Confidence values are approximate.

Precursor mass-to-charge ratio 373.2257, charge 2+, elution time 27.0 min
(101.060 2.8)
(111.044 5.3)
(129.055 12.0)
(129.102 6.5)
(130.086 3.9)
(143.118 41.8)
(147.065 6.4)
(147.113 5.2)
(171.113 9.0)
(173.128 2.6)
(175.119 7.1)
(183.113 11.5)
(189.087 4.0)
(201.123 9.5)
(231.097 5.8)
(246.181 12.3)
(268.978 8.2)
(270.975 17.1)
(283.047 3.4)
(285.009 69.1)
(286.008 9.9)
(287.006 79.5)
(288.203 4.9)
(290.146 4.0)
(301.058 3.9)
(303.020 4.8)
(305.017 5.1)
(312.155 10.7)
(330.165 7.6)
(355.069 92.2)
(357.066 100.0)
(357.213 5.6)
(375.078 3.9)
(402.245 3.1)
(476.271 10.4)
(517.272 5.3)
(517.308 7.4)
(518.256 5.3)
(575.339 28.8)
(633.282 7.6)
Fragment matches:
- y1, 147.11
- y2, 246.18
- y4, 476.27
- y5, 575.34
- b2, 171.11
- y1-18, 129.10
- y1-17, 130.09
- y3-18, 357.21
- a2, 143.12
Candidate: AVVTEVK
Match confidence: high
Alternatives: none in contention
Modified residues: none; Elemental formula: C33H60N8O11; Calculated mass: 744.4382 Da; Explained intensity: 19%; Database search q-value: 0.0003; Protein's organism: Chlamydomonas reinhardtii; Precursor neutral mass: 744.437 Da

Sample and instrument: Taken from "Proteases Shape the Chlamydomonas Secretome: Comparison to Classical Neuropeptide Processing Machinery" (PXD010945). The sample originates from Chlamydomonas reinhardtii. The proteins had been digested by trypsin. The mass spectrometer used for acquisition was Orbitrap Fusion.